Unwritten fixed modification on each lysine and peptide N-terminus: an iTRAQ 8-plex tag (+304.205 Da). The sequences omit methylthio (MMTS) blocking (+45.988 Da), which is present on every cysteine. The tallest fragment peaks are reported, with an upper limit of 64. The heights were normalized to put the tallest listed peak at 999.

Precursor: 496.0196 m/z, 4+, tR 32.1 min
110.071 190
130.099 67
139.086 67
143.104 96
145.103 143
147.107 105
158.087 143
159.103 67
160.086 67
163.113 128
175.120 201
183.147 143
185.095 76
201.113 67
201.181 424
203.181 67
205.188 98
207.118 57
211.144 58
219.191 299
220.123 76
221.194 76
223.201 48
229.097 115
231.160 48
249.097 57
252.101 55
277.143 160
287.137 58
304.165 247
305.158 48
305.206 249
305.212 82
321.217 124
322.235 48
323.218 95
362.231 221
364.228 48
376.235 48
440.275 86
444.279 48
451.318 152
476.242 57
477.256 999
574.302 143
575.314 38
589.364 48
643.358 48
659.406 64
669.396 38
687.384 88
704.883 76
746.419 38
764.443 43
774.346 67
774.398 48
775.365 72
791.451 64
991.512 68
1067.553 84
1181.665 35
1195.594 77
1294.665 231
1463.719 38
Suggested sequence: GDPIVQHRPMLEER
Conf.: near certain
Precursor mass error: -1.3 ppm
Matched intensity: 36%
Cleavages seen: 8 of 13
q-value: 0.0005
Protein: Signal transducer and activator of transcription 3 (STAT3, P40763)
Protein positions: 295-308
Protein's organism: Homo sapiens
Order not shown by the fragments: H7-E12
What each peak is: 477.26 [b2], 304.17 [y2], 1294.67 [y10], 362.23 [b1], 175.12 [y1], 110.07 [Imm-H], 574.30 [b3], 1067.55 [y8], 305.21 [tag ion], 1195.59 [y9], 287.14 [y2-NH3], 669.40 [b4-H2O]

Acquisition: Origin (species): Homo sapiens. The study examines how the proteome of the human lung adenocarcinoma cell line Calu-3 changes on SARS-CoV-2 infection. Infection was done with and without calpeptin, a cysteine protease inhibitor that acts on the viral protease Mpro and on host cathepsin L and calpain. Each sample was fractionated, apparently by cation exchange, and the fractions were analysed by LC-MS/MS. Recorded for this sample: strain: Calu-3; material: cells. Digestion enzyme: trypsin. Acquisition was done on TripleTOF 5600.